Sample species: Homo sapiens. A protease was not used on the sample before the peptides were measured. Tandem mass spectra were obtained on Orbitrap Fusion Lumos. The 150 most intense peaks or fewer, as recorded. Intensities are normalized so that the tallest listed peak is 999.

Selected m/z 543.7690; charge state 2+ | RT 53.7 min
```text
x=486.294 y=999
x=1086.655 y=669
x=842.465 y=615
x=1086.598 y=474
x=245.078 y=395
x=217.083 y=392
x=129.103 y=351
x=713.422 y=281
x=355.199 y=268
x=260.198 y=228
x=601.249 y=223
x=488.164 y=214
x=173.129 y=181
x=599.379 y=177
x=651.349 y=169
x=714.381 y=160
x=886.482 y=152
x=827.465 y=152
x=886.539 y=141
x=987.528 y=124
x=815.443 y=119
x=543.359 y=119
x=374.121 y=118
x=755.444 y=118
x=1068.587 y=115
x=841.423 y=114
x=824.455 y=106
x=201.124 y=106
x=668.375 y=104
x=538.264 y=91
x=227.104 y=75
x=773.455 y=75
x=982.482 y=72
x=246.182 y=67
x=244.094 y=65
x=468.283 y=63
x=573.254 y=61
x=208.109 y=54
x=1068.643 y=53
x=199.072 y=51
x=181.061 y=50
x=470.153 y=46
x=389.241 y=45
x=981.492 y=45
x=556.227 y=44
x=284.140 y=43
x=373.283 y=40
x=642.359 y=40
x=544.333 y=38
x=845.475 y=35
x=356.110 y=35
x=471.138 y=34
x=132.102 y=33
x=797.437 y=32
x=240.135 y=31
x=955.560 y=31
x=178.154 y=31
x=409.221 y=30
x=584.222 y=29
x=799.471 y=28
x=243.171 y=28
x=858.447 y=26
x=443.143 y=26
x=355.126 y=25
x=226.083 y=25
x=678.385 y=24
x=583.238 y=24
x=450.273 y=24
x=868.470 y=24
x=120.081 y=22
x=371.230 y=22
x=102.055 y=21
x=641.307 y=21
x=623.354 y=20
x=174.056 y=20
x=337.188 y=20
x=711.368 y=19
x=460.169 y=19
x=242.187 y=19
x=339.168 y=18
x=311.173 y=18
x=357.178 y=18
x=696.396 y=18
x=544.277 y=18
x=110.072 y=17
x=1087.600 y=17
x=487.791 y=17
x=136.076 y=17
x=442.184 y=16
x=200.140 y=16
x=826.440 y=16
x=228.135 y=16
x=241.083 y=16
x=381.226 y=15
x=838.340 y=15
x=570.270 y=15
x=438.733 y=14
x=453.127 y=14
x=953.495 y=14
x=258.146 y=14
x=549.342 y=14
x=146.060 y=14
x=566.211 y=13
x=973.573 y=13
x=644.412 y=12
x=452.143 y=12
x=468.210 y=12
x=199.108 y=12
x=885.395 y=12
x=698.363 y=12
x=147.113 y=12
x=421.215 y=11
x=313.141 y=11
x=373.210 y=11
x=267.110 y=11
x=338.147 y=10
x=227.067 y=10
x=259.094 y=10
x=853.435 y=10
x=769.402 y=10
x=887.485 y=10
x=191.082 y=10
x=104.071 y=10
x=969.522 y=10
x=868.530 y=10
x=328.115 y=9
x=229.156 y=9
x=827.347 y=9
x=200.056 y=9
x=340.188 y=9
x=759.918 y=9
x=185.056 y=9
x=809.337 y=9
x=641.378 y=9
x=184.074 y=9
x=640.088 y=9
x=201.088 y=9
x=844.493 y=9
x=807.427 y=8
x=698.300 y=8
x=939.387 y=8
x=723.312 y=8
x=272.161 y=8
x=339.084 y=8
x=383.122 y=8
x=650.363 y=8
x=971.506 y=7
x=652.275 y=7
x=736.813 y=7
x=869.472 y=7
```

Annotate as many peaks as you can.
imm E at 102.06, y1 at 132.10, int PE-CO at 199.11, int NL-CO at 200.14, a2 at 217.08, int EN-H2O at 226.08, b2-H2O at 227.07, int PE at 227.10, int NL at 228.14, int EK-H2O at 240.14, int EE-H2O at 241.08, y2-H2O at 242.19, y2-NH3 at 243.17, int EN at 244.09, b2 at 245.08, int EK at 258.15, int EE at 259.09, y2 at 260.20, int PEK-H2O at 337.19, int ENL-H2O at 339.17, int LPE at 340.19, int PEK at 355.20, b3-H2O at 356.11, int ENL at 357.18, y3-H2O at 371.23, b3 at 374.12, y3 at 389.24, a4 at 460.17, y4-H2O at 468.28, b4-H2O at 470.15, b4-NH3 at 471.14, y4 at 486.29, b4 at 488.16, a5 at 573.25, b5-H2O at 583.24, b5-NH3 at 584.22, y5 at 599.38, b5 at 601.25, y6-NH3 at 696.40, b6 at 698.30, y6 at 713.42, b7-H2O at 809.34, y7-H2O at 824.46, b7 at 827.35, y7 at 842.47, y8-H2O at 953.50, y8 at 971.51

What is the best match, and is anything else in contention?
DEENLPEKL
Certainty: near certain, 99%
Next best: -

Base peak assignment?
Identity of m/z 486.294: y4 - the last 4 residues (PEKL), charge 1+.

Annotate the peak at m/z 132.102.
Peak m/z 132.102 -> y1: the last residue (L), charge 1+.

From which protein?
Allograft inflammatory factor 1-like (AIF1L, Q9BQI0), residues 41 to 49.

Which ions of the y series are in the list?
y1, y2, y3, y4, y5, y6, y7 and y8.